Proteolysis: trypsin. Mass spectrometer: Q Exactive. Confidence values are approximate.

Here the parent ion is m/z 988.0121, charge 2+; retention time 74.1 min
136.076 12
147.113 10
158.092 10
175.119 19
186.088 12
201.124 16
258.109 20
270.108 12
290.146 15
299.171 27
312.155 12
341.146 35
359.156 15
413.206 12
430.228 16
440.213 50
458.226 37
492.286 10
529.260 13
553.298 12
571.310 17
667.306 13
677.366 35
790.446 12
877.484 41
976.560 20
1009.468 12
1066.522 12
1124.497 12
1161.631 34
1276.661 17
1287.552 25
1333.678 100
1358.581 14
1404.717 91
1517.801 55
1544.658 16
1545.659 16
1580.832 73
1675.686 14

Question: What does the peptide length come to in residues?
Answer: It contains 20 residues.

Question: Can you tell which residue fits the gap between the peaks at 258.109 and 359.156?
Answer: Delta = 101.047; match: threonine (T) (residue mass 101.048).

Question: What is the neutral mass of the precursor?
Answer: From (m/z − 1.00728) × 2 we get 1974.010 Da.

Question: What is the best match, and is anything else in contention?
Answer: AGETVIAGDGQVSLGQTIMK
Certainty: 99%

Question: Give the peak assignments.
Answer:
- 147.11: y(1)
- 158.09: int GQ-CO
- 186.09: int GQ
- 201.12: int TV
- 258.11: b(3)
- 299.17: int LGQ
- 341.15: b(4)-H2O
- 359.16: b(4)
- 430.23: a(5)
- 440.21: b(5)-H2O
- 458.23: b(5)
- 492.29: y(4)
- 553.30: b(6)-H2O
- 571.31: b(6)
- 677.37: y(6)
- 790.45: y(7)
- 877.48: y(8)
- 976.56: y(9)
- 1161.63: y(11)
- 1276.66: y(12)
- 1333.68: y(13)
- 1404.72: y(14)
- 1517.80: y(15)

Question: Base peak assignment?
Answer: The annotation at m/z 1333.678 is y(13), which stands for the last 13 residues (GDGQVSLGQTIMK), charge 1+.

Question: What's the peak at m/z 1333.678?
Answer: Peak m/z 1333.678 -> y(13): the last 13 residues (GDGQVSLGQTIMK), charge 1+.